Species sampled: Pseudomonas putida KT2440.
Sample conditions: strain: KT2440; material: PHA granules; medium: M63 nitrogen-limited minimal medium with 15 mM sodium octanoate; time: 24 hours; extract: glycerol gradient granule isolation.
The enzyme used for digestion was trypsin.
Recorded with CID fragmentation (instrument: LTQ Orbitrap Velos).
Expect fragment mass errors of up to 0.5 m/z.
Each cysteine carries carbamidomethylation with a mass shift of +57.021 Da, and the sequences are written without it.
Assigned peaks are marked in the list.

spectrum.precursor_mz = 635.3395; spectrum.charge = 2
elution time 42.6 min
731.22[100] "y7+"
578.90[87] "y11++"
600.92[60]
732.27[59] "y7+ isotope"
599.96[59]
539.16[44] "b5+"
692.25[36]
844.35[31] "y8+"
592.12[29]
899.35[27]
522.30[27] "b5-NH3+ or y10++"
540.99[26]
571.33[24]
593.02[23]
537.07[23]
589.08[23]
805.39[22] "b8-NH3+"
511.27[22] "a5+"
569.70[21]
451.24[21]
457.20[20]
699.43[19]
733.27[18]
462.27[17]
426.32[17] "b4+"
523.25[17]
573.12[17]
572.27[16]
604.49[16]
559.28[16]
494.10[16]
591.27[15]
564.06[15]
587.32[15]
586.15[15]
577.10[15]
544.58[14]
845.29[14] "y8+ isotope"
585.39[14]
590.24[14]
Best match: LLAQLPEGDASR (90%)
Monoisotopic mass: 1268.6725 Da; Precursor mass error: -6.3 ppm; Cleavages seen: 3 of 11; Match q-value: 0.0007; Organism: Pseudomonas putida; Neutral mass: 1268.664 Da